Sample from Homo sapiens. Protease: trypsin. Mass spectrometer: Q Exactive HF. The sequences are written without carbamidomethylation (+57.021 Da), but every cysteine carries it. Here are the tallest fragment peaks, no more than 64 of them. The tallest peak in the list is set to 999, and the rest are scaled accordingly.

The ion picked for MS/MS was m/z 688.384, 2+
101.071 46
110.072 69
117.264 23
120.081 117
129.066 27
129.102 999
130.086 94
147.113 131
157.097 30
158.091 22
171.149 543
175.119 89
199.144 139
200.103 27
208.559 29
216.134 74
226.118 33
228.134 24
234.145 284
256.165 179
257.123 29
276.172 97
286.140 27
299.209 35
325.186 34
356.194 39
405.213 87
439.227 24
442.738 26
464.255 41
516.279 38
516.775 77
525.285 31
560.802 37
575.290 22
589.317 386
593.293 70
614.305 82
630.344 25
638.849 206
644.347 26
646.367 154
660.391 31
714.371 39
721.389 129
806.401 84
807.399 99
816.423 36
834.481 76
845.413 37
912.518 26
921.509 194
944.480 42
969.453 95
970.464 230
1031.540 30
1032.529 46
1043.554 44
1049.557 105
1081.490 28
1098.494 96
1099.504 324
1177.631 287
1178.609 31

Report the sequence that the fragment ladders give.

Neutral mass 1374.753 Da (precursor m/z 688.384, 2+).

y series read C-terminus first; origin at water plus a proton (19.018):
y1 147.113: +128.095 = K
y2 234.145: +87.032 = S
y4 464.255: +230.110 = possibly E + T, or M + V
y5 593.293: +129.038 = E
y6 721.389: +128.096 = K
y7 834.481: +113.092 = L/I
y8 921.509: +87.028 = S
y9 1049.557: +128.048 = Q
y 1177.631: +128.074 = possibly Q, or A + G
Mass difference, last y ion to MH+: 198.13 = possibly V + V

The b series goes from the N-terminus, and its starting value is a proton (1.007):
b2 199.144: +198.137 = possibly V + V
b3 256.165: +57.021 = G
b 912.518: +656.353 = an unread stretch
b 1043.554: +131.036 = M
Last b ion to MH+ minus water: 314.20 = an unread stretch

The complement of y 1049.557 lies 71.05 from b 256.165: A
The complement of y 234.145 lies 99.07 from b 1043.554: V

Putting the steps together: <198.137>GAQSLKEMVSK. This is not a full sequence. Read L as L or I.

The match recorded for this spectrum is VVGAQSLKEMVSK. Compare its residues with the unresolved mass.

198.137: VV, 198.137 by calculation
Its calculated mass is 1374.754 Da, and the precursor gives 1374.753.

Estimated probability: 99%
Fragment ions:
- 101.07: imm. Q
- 129.07: int GA
- 129.10: y1-H2O
- 130.09: y1-NH3
- 147.11: y1
- 157.10: int VG
- 171.15: a2
- 199.14: b2
- 200.10: int AQ
- 216.13: y2-H2O
- 228.13: int VGA
- 234.15: y2
- 256.17: b3
- 257.12: int GAQ
- 356.19: int VGAQ
- 464.26: y4
- 516.28: y9-H2O 2+
- 516.78: y9-NH3 2+
- 525.29: y9 2+
- 560.80: y10 2+
- 575.29: y5-H2O
- 589.32: y11 2+
- 593.29: y5
- 630.34: y12-NH3 2+
- 638.85: y12 2+
- 721.39: y6
- 834.48: y7
- 912.52: b9
- 921.51: y8
- 1031.54: y9-H2O
- 1032.53: y9-NH3
- 1043.55: b10
- 1049.56: y9
- 1177.63: y11